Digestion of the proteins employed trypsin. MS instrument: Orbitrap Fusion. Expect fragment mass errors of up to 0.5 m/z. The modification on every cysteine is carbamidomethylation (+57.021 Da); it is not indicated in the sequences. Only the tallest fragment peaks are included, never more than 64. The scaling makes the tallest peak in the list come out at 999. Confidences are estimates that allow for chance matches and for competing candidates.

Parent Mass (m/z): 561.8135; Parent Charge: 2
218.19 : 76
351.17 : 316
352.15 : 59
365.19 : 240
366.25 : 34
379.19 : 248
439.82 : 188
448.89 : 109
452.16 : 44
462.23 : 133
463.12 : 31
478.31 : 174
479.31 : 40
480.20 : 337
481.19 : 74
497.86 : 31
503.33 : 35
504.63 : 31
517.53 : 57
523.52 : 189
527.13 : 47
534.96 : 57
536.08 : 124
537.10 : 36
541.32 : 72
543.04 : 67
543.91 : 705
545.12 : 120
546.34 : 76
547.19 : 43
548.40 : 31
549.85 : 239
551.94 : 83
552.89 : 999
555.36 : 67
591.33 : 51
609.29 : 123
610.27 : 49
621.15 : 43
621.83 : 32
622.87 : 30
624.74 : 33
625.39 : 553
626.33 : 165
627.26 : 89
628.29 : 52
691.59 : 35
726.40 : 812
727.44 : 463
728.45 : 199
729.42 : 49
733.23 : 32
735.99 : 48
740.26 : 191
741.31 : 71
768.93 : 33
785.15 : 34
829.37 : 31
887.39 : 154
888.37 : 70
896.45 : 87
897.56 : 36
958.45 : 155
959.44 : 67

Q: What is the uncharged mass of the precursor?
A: By the relation M = (m/z − 1.00728) × 2, M is 1121.612 Da.

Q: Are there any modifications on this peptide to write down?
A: No, none.

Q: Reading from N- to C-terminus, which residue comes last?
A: Residue: lysine (K).

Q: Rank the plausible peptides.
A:
- EPGLTFLFAK - 0.99

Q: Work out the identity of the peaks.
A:
552.89 precursor-18^2+
726.40 y6
625.39 y5
727.44 y6 iso1
480.20 b5-18
379.19 b4-18
365.19 y3
439.82 y8-18^2+
478.31 y4
626.33 y5 iso1
958.45 b9-18
887.39 b8-18
448.89 y8^2+
896.45 y8
218.19 y2
481.19 b5-18 iso1
888.37 b8-18 iso1
959.44 b9-18 iso1
479.31 y4 iso1
897.56 y8 iso1
366.25 y3 iso1